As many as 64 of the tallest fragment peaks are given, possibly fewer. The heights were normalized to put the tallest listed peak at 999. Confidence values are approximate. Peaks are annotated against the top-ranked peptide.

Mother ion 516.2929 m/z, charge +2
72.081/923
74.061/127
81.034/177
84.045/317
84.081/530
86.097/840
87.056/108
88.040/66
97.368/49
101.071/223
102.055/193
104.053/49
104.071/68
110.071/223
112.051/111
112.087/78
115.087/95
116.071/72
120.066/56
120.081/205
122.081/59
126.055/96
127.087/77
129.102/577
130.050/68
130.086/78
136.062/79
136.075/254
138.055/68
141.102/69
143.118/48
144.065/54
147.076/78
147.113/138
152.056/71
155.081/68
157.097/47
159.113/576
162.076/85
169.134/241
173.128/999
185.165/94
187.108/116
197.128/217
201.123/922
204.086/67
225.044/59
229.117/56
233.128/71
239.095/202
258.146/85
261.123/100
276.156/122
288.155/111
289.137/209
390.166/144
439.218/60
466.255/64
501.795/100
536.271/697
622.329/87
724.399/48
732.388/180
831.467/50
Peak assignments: {"147.113": "y1", "276.156": "y2", "439.218": "y3", "536.271": "y4", "732.388": "y6", "831.467": "y7", "201.123": "b2", "129.102": "y1-H2O", "130.086": "y1-NH3", "258.146": "y2-H2O", "74.061": "a1", "173.128": "a2", "390.166": "PYE internal", "72.081": "V immonium", "84.045": "E-H2O immonium", "84.081": "K-NH3 immonium", "102.055": "E immonium", "136.075": "Y immonium"}
Possible peptides:
1. TVVPVPYEK (99%)
Explained intensity: 52%
Bonds covered: 6 of 8
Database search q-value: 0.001
Source protein: General transcription factor II-I (GTF2I, P78347)
Residues: 132-140
Organism: Homo sapiens
Observed mass: 1030.571 Da
Stretches of unproven order: T1-V2, P4-V5

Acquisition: The sample is from Homo sapiens. Immunopeptidomes of renal cell carcinoma tumours from 13 patients were profiled to find tumour-specific HLA class I ligands and neoantigens. Patient exome sequencing gave personalised protein databases. Peptides were identified by database search and de novo sequencing, and each tumour's peptides were fractionated and run as a fraction series. Conditions of this sample: material: kidney tumour tissue; clinical group: renal cell carcinoma; extract: HLA class I immunopeptides (W6/32 immunoprecipitation); fraction: 1. Undigested sample; no protease applied. MS used: Q Exactive HF.